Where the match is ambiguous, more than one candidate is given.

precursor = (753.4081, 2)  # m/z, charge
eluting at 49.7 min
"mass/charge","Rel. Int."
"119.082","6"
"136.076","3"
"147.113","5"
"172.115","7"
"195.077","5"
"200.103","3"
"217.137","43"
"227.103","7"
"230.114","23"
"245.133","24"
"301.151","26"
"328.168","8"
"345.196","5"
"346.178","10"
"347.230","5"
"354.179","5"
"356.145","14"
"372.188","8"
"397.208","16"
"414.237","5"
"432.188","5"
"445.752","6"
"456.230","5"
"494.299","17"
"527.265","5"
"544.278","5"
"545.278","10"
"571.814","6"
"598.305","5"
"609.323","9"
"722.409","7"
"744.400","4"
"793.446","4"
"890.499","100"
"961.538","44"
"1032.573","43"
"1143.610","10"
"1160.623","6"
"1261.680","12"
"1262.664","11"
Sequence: MLTQAAPALDFSLK
Probability correct: 99%
Modified residues: none; Molecular formula: C68H112N16O20S; Monoisotopic mass: 1504.7960 Da; Precursor error: +3.8 ppm; Source protein: Nicotinate-nucleotide pyrophosphorylase [carboxylating] (QPRT, Q15274); Species: Homo sapiens; Neutral mass: 1504.802 Da
Peak assignments: y1 147.11, int(QA) 200.10, a2 217.14, int(TQ) 230.11, b2 245.13, int(TQA) 301.15, b3-H2O 328.17, b3 346.18, y3 347.23, int(TQAA) 372.19, int(PALD) 397.21, int(LTQA) 414.24, y8++ 445.75, b4-H2O 456.23, y4 494.30, b5-H2O 527.27, int(PALDF) 544.28, b5 545.28, y11-H2O++ 571.81, b6-H2O 598.31, y5 609.32, y6 722.41, parent-H2O++ 744.40, y7 793.45, y8 890.50, y9 961.54, y10 1032.57, y11-NH3 1143.61, y11 1160.62, y12 1261.68

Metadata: Material from Homo sapiens was analysed. Fragmentation was done with HCD.